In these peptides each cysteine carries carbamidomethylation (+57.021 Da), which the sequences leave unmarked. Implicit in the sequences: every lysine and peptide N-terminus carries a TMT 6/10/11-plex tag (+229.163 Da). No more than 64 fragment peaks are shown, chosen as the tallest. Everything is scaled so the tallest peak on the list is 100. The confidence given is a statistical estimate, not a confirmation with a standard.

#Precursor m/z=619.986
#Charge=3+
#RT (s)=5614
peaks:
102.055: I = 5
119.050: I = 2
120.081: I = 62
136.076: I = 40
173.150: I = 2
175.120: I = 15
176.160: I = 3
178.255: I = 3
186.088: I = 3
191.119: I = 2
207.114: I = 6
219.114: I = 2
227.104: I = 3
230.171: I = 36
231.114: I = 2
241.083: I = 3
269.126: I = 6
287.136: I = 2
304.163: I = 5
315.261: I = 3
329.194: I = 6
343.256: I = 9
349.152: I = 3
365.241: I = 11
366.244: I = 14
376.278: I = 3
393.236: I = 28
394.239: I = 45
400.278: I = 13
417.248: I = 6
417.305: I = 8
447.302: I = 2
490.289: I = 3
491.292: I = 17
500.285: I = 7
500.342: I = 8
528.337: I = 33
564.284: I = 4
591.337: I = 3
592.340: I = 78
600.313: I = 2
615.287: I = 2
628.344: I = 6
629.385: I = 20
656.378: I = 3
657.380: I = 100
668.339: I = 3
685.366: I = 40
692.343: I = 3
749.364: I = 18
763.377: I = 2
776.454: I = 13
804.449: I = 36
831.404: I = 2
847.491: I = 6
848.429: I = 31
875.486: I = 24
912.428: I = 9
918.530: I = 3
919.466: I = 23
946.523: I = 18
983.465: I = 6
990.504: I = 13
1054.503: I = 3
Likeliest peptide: LGQEFAAYGQM(+15.99)LER - high, 99%
Elemental formula: C79[13C]4H129N20[15N]O25S
Calculated monoisotopic mass: 1856.9294 Da
Backbone bonds with an ion: 13 of 13
Taxon: Desulfitobacterium hafniense
Neutral mass: 1856.936 Da
Explained peaks:
imm(E) 102.06
imm(F) 120.08
imm(Y) 136.08
y1 175.12
int(GQ) 186.09
int(FA-CO) 191.12
int(FA) 219.11
tag ion 230.17
y2-NH3 287.14
y2 304.16
a1 315.26
b1 343.26
int(YGQ) 349.15
b2 400.28
y3 417.25
y4-CH4SO 500.29
a3 500.34
b3 528.34
y4 564.28
y5-CH4SO 628.34
a4 629.39
b4 657.38
y6-CH4SO 685.37
y5 692.34
y6 749.36
a5 776.45
b5 804.45
a6 847.49
y7-CH4SO 848.43
b6 875.49
y7 912.43
a7 918.53
y8-CH4SO 919.47
b7 946.52
y8 983.47
y9-CH4SO 990.50
y9 1054.50

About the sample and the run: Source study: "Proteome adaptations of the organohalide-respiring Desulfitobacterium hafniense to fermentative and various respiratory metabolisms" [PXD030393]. The sample under study is from Desulfitobacterium hafniense DCB-2. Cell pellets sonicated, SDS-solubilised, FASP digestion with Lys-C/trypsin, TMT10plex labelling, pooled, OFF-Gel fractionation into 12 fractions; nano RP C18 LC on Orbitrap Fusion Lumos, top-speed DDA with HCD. Enzyme used for proteolysis: trypsin. Instrument and fragmentation method: Orbitrap Fusion Lumos, HCD.